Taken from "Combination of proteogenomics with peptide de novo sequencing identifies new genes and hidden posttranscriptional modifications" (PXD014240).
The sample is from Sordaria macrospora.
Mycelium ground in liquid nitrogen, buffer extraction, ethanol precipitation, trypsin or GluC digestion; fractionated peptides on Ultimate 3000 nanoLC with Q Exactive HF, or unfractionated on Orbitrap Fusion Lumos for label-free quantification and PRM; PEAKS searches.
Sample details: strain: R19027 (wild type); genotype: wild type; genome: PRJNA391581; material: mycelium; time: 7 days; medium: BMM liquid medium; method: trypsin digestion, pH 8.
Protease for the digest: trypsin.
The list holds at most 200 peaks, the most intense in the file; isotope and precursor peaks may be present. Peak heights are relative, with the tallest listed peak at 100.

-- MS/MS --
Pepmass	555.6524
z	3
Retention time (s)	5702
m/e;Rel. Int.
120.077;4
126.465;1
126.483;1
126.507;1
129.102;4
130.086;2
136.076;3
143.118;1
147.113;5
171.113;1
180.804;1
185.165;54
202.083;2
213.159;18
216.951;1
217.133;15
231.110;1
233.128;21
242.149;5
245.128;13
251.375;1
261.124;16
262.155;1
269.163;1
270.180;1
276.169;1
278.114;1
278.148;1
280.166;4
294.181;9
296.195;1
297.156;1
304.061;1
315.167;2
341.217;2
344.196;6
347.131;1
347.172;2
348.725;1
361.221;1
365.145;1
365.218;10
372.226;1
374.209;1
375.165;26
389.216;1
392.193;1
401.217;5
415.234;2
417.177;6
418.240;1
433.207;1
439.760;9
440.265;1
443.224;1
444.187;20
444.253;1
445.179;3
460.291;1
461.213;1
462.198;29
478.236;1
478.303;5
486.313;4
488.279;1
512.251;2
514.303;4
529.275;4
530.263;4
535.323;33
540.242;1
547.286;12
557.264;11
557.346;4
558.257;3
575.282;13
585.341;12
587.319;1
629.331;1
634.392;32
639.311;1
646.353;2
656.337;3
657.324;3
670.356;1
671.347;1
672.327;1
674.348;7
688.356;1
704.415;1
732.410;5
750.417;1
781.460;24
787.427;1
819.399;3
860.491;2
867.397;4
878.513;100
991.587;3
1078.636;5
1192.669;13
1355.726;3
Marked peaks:
147.113 y1 +K
294.181 y2 +F
365.218 y3 +A
478.303 y4 +L
535.323 y5 +G
634.392 y6 +V
781.460 y7 +F
878.513 y8 +P
439.760 y8^2+
991.587 y9 +L
1078.636 y10 +S
1192.669 y11 +N
1355.726 y12 +Y
213.159 b2 +LV
587.319 b5 +PYN
674.348 b6 +S
787.427 b7 +L
129.102 y1-18
130.086 y1-17
276.169 y2-18
460.291 y4-18
656.337 b6-18
657.324 b6-17
185.165 a2
646.353 a6
143.118 GL-28 internal
171.113 GL internal
202.083 NS internal
217.133 PF-28 internal
233.128 PY-28 internal
242.149 GLA internal
245.128 PF internal
261.124 PY internal
270.180 VGL internal
278.114 YN internal
297.156 NSL-18 internal
315.167 NSL internal
341.217 VGLA internal
344.196 PFV internal
365.145 YNS internal
375.165 PYN internal
389.216 GLAF internal
401.217 PFVG internal
462.198 PYNS internal
514.303 PFVGL internal
575.282 PYNSL internal
585.341 PFVGLA internal
136.076 Imm-Y
440.265 y8^2+ M+1
Call: LVPYNSLPFVGLAFK
Match probability: 0.99
Mods: none | Calculated monoisotopic mass: 1663.9338 Da | Precursor error: +1.0 ppm | Organism: Sordaria macrospora | Precursor neutral mass: 1663.935 Da